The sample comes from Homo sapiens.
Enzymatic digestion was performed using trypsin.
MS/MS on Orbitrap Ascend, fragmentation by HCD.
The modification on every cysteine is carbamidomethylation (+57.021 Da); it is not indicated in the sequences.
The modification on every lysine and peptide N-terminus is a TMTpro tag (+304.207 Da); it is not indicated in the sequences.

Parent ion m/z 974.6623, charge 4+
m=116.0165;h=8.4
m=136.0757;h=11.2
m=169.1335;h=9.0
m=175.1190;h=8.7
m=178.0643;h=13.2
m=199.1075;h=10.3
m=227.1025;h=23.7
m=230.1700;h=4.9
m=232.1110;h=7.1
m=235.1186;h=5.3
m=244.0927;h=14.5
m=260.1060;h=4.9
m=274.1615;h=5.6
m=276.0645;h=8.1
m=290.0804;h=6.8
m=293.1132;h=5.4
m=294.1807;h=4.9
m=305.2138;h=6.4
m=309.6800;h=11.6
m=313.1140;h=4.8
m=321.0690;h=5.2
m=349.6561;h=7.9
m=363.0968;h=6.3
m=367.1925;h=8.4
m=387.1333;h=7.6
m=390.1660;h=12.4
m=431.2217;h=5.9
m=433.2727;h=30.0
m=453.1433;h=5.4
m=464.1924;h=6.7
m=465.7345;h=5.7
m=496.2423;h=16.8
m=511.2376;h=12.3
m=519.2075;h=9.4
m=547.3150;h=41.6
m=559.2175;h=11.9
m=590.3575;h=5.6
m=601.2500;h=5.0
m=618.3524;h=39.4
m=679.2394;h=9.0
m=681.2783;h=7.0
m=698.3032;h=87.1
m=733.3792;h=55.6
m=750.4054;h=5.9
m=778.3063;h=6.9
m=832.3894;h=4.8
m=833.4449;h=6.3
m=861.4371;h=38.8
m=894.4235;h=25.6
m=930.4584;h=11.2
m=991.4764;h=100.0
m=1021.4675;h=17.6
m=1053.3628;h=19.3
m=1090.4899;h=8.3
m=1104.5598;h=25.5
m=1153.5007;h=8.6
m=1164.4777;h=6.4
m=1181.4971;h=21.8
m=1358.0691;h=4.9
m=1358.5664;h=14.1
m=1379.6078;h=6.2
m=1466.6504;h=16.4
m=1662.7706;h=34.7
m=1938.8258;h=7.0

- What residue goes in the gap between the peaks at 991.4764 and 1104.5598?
  Peak-to-peak difference 113.0834; matches leucine or isoleucine (L/I), residue mass 113.0841.

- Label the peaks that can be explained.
  175.1190 y1
464.1924 y3
601.2500 y4
698.3032 y5
349.6561 y5++
894.4235 y7
991.4764 y8
496.2423 y8++
1104.5598 y9
1379.6078 y11
1466.6504 y12
1662.7706 y14
1358.0691 y22++
433.2727 b1
547.3150 b2
618.3524 b3
733.3792 b4
861.4371 b5
1021.4675 b6
1181.4971 b7
681.2783 y5-NH3
1164.4777 b7-NH3
590.3575 a3
833.4449 a5
1153.5007 a7
199.1075 PE-CO internal
227.1025 PE internal
232.1110 CV-CO internal
235.1186 PH internal
244.0927 DQ internal
260.1060 CV internal
276.0645 CD internal
290.0804 EC internal
293.1132 EY internal
294.1807 PPV internal
321.0690 CC internal
363.0968 SCD internal
387.1333 CPE internal
390.1660 PEY internal
453.1433 YEC internal
519.2075 PEYE internal
559.2175 PVSCD internal
679.2394 PEYEC internal
778.3063 PEYECV internal
136.0757 imm(Y)
305.2138 intact tag
1358.5664 y22++ isotope

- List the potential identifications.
  QNADQCCPEYECVCDPVSCDLPPVPHCER
Match confidence: near certain, 99%

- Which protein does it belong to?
  von Willebrand factor (VWF, P04275), residues 2314 to 2342.

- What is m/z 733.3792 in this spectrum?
  m/z 733.3792, ion b4, the first 4 residues (QNAD), charge 1+.

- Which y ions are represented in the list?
  y1, y3, y4, y5, y7, y8, y9, y11, y12, y14 and y22.

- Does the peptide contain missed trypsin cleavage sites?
  None.